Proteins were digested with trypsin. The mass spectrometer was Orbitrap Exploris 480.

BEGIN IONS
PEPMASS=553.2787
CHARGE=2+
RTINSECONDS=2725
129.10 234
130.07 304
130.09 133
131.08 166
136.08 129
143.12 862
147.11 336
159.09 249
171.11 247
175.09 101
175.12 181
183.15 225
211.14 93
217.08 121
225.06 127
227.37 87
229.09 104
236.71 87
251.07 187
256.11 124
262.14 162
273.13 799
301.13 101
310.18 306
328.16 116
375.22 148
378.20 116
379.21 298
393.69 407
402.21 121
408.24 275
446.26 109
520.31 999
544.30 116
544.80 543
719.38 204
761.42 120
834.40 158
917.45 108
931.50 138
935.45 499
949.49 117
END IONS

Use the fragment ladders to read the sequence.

The neutral mass is 1104.543 Da for the 2+ precursor at m/z 553.2787.

y series read C-terminus first; origin at water plus a proton (19.018):
y1 147.11: +128.09 = K
y2 262.14: +115.03 = D
y3 375.22: +113.08 = L/I
y4 446.26: +71.04 = A
y6 719.38: +273.12 = a gap that fits C(+57.02) + L/I, or S + W (order open)
y7 834.40: +115.02 = D
y8 935.45: +101.05 = T
Gap from the last y ion to MH+: 170.10 = a gap that fits A + V, or G + L/I (order open)

Partial sequence: [gap 170.10]TD[gap 273.12]ALDK. Each L may be isoleucine.

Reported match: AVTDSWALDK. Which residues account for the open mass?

170.10 = AV (calculated 170.106)
273.12 = SW (calculated 273.111)
Its calculated mass is 1104.545 Da, and the precursor gives 1104.543.

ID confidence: 99%
Peak identities: y1+ = 147.11; y2+ = 262.14; y3+ = 375.22; y4+ = 446.26; y6+ = 719.38; y7+ = 834.40; y8+ = 935.45; b2+ = 171.11; y1-H2O+ = 129.10; y1-NH3+ = 130.09; a2+ = 143.12; imm. W = 159.09